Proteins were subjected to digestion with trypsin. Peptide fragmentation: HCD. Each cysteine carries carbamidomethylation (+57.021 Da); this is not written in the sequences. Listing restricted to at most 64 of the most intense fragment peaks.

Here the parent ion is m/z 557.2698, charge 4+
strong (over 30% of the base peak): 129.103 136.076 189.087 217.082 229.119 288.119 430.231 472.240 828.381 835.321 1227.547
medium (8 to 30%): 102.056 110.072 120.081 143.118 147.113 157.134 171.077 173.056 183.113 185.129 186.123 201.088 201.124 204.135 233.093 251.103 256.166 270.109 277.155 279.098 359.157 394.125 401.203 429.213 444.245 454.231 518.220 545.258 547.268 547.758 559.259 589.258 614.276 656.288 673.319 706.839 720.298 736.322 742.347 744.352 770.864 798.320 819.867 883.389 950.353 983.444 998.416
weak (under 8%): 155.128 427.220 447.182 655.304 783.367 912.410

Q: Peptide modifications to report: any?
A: No, none to report.

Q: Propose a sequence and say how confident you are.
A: SEALAVDGAGKPGAEEAQDPEGK (99%)

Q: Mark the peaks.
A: 147.11 y1, 204.14 y2, 430.23 y4, 545.26 y5, 673.32 y6, 744.35 y7, 1227.55 y12, 614.28 y12++, 706.84 y14++, 742.35 y15++, 770.86 y16++, 828.38 y17++, 217.08 b2, 288.12 b3, 401.20 b4, 472.24 b5, 129.10 y1-H2O, 186.12 y2-H2O, 655.30 y6-H2O, 656.29 y6-NH3, 819.87 y17-NH3++, 270.11 b3-H2O, 454.23 b5-H2O, 189.09 a2, 444.25 a5, 157.13 int. AL-CO, 173.06 int. DG, 185.13 int. AL, 201.09 int. EA, 256.17 int. ALA, 102.06 Imm-E

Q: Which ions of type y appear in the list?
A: y1, y2, y4, y5, y6, y7, y12, y14, y15, y16 and y17.

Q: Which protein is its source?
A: Chromogranin-A (CHGA, P10645), residues 272 to 294.